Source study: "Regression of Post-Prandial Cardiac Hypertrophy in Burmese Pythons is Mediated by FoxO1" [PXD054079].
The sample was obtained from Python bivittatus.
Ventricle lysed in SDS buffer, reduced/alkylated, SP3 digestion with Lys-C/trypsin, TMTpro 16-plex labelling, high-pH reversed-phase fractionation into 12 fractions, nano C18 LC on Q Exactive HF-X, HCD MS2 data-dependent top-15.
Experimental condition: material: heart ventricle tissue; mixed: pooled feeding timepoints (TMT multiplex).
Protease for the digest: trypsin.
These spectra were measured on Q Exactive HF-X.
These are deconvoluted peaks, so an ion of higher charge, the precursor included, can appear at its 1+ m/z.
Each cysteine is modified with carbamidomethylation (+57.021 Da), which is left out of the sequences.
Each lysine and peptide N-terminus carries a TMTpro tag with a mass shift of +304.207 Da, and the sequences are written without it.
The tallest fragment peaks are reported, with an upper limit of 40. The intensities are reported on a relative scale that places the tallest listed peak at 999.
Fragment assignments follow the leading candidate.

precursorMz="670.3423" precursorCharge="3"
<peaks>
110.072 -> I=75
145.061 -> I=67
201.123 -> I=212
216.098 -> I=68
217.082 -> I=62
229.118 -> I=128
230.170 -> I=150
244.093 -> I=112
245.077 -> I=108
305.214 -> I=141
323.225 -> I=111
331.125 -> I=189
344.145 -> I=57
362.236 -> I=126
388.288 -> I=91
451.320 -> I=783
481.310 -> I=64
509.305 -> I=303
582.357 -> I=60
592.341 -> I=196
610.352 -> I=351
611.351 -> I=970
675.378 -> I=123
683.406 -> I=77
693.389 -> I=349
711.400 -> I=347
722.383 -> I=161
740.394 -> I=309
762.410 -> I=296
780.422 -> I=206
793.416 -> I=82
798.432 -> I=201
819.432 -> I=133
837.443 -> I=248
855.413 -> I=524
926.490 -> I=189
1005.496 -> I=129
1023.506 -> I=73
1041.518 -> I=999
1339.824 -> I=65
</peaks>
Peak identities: 145.061 int(SG) | 201.123 int(DI-CO) | 216.098 int(SGA) | 217.082 int(DE-CO) | 229.118 int(DI) | 244.093 int(GAD) | 245.077 int(DE) | 305.214 intact tag | 331.125 int(SGAD) | 344.145 int(DID) | 362.236 b1+ | 451.320 y1+ | 481.310 a2+ | 509.305 b2+ | 582.357 a3+ | 592.341 b3-H2O+ | 610.352 b3+ | 611.351 y2+ | 683.406 a4+ | 693.389 b4-H2O+ | 711.400 b4+ | 722.383 y3-H2O+ | 740.394 y3+ | 780.422 b5-H2O+ | 798.432 b5+ | 837.443 b6-H2O+ | 855.413 y4+ | 926.490 b7+ | 1023.506 b8-H2O+ | 1041.518 b8+
Best candidate: GFTTSGADIDECK (confidence 99%)
Chemical formula: C73[13C]14H139N17[15N]4O30S | Theoretical neutral mass: 2008.0069 Da | Precursor mass error: -0.9 ppm | Bond coverage: 11 of 12 | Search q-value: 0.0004 | Residues whose order the peaks leave open: G6-A7